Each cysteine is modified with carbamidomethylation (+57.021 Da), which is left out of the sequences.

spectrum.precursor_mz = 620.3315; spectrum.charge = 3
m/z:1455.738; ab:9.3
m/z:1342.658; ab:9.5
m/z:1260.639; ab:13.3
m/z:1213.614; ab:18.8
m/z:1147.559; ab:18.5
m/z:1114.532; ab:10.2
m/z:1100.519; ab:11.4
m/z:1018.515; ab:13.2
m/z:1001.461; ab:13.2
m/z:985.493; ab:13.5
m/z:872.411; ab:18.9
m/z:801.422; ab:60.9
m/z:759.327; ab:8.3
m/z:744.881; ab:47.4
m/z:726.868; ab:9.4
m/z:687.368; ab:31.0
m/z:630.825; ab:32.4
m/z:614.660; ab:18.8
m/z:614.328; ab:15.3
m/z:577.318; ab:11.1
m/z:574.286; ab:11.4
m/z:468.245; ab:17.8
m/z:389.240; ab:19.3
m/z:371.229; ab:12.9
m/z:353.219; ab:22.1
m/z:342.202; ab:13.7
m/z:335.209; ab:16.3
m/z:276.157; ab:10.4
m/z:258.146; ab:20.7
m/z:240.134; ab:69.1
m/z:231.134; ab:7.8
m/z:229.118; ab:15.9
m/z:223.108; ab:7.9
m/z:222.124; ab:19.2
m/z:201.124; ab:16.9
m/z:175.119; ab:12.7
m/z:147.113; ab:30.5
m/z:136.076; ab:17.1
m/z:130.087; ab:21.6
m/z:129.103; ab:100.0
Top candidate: EKLDILEQERTDLEK
Est. probability: 99%
Modifications: none
Formula: C79H135N21O30
Monoisotopic mass: 1857.9684 Da
Mass error: +2.3 ppm
Protein: Spectrin alpha chain, non-erythrocytic 1 (SPTAN1, A0A0B8RZ36)
Protein positions: 1398-1412
Protein's organism: Sus scrofa
Neutral mass: 1857.973 Da
Residues whose order the peaks leave open: Q8-D12
Peak annotations:
m/z 129.103: y1-H2O
m/z 130.087: y1-NH3
m/z 147.113: y1
m/z 201.124: internal LD-CO
m/z 229.118: internal LD
m/z 240.134: b2-H2O
m/z 258.146: b2
m/z 276.157: y2
m/z 342.202: internal LDI
m/z 353.219: b3-H2O
m/z 371.229: b3
m/z 389.240: y3
m/z 468.245: b4-H2O
m/z 574.286: y9^2
m/z 577.318: y14^3
m/z 614.328: parent-H2O^3
m/z 614.660: parent-NH3^3
m/z 630.825: y10^2
m/z 687.368: y11^2
m/z 726.868: b12-H2O^2
m/z 744.881: y12^2
m/z 801.422: y13^2
m/z 1018.515: y8
m/z 1147.559: y9
m/z 1260.639: y10

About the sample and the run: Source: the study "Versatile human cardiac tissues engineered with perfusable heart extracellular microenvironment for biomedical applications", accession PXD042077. Source organism: Sus scrofa domesticus. Porcine hearts decellularized and processed to ECM hydrogel; bottom-up proteomics digestion; LC-MS/MS on Q Exactive HF. The digestion used trypsin. Mass spectrometer Q Exactive HF, fragmentation HCD.